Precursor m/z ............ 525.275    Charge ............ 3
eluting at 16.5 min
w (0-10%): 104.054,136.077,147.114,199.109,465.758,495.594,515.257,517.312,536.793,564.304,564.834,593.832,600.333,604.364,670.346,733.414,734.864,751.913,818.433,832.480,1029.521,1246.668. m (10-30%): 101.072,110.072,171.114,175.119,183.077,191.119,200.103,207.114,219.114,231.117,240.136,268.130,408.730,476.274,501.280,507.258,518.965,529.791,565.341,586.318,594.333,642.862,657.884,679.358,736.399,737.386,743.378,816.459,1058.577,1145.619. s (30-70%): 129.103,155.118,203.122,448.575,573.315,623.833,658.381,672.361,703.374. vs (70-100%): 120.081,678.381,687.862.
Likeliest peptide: VMPTSPEVEKESLK
P(correct): 90%
Alternatives: none close
Chemical formula: C68H116N16O24S
Calculated mass: 1572.8069 Da
Matched intensity: 33%
Protein's organism: Methanococcus maripaludis
Observed mass: 1572.803 Da
Residues whose order the peaks leave open: V1-M2, P6-E7, E11-L13
Ion assignments: {"104.054": "immonium M", "129.103": "y1-H2O", "147.114": "y1", "203.122": "a2", "231.117": "b2", "448.575": "y12^3+", "476.274": "y4", "529.791": "y9^2+", "564.304": "y10-H2O^2+", "573.315": "y10^2+", "604.364": "y5", "623.833": "y11^2+", "672.361": "y12^2+", "733.414": "y6", "832.480": "y7", "1058.577": "y9", "1145.619": "y10", "1246.668": "y11"}

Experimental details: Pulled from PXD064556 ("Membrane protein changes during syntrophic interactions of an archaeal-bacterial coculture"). Species in the dataset: Nitratidesulfovibrio vulgaris str. Hildenborough and Methanococcus maripaludis S2. Conditions of this sample: material: whole cells; medium: CCMA medium, anaerobic, 37 °C; time: stationary phase. The peptides result from digestion with trypsin. Acquisition details: instrument Orbitrap Exploris 480, fragmentation HCD.